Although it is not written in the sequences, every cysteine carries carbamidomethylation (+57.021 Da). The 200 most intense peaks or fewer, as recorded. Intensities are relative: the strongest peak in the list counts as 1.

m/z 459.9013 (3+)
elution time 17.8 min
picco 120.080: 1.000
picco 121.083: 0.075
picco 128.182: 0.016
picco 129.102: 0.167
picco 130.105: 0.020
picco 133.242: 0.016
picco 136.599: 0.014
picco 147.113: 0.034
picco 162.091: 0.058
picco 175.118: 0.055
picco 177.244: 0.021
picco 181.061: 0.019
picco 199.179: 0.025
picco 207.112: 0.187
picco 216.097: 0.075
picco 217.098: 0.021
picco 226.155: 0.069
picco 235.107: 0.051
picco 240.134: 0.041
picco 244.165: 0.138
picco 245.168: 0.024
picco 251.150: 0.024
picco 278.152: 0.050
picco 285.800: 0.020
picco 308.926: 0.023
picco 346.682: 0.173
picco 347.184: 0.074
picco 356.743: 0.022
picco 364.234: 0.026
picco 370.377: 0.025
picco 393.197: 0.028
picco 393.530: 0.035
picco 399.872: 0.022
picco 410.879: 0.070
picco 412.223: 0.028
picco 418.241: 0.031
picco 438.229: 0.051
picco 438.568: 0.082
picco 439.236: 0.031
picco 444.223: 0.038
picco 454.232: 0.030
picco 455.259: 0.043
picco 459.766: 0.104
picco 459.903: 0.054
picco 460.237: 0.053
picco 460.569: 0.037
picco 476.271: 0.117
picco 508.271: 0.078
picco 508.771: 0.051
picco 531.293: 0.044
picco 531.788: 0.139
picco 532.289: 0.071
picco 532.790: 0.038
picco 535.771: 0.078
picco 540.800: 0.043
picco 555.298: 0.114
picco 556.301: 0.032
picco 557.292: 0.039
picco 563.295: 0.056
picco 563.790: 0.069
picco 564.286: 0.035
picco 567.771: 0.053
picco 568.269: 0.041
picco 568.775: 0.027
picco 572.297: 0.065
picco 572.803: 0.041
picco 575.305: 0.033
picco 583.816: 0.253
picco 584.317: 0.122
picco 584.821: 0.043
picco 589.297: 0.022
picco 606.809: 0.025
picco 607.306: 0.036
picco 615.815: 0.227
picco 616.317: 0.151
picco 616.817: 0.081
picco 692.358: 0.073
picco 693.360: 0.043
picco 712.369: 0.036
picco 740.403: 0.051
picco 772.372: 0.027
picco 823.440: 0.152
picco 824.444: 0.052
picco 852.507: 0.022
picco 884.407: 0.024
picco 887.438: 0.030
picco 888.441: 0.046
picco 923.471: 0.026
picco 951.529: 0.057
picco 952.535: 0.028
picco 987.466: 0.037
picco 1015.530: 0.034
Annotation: 147.11: y1, 244.17: y2, 455.26: y4, 740.40: y6, 887.44: y7, 444.22: y7^2, 1015.53: y8, 508.27: y8^2, 572.30: y9^2, 615.82: y10^2, 410.88: y10^3, 235.11: b2, 567.77: b9^2, 129.10: y1-H2O, 226.16: y2-H2O, 823.44: y7-CH4SO, 412.22: y7-CH4SO^2, 951.53: y8-CH4SO, 476.27: y8-CH4SO^2, 563.30: y9-H2O^2, 563.79: y9-NH3^2, 583.82: y10-CH4SO^2, 606.81: y10-H2O^2, 607.31: y10-NH3^2, 207.11: a2, 438.57: p-CH4SO^3, 459.90: p^3, 216.10: internal SQ, 120.08: Imm-F, 121.08: Imm-F isotope, 130.11: y1-H2O isotope, 217.10: internal SQ isotope, 245.17: y2 isotope, 460.24: p^3 isotope, 460.57: p^3 2nd isotope, 508.77: y8^2 isotope, 568.27: b9^2 isotope, 568.78: b9^2 2nd isotope, 572.80: y9^2 isotope, 584.32: y10-CH4SO^2 isotope, 584.82: y10-CH4SO^2 2nd isotope, 616.32: y10^2 isotope, 616.82: y10^2 2nd isotope, 824.44: y7-CH4SO isotope, 952.54: y8-CH4SO isotope
Proposed sequence: FSQKM[+15.9949]ERPNPK
Probability: 99%
Runners-up: n/a
Theoretical neutral mass: 1376.6871 Da
Matched intensity: 67%
Backbone bonds with an ion: 8 of 10
Protein match: GTPase HflX (hflX, A5FKR3)
Residues: 49-59
Residues the ladder does not order: E6-R7, P8-N9
Probably co-isolated: ILHHKDR (2+, m/z 459.77): 175.12: y1, 364.23: b3, 418.24: y3, 555.30: y4, 692.36: y5

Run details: The sample was sourced from Flavobacterium johnsoniae UW101. Sample conditions: strain: UW101; extract: SDS-PAGE gel bands, trypsin digest. The protease used was trypsin. Spectra from Orbitrap Fusion Lumos.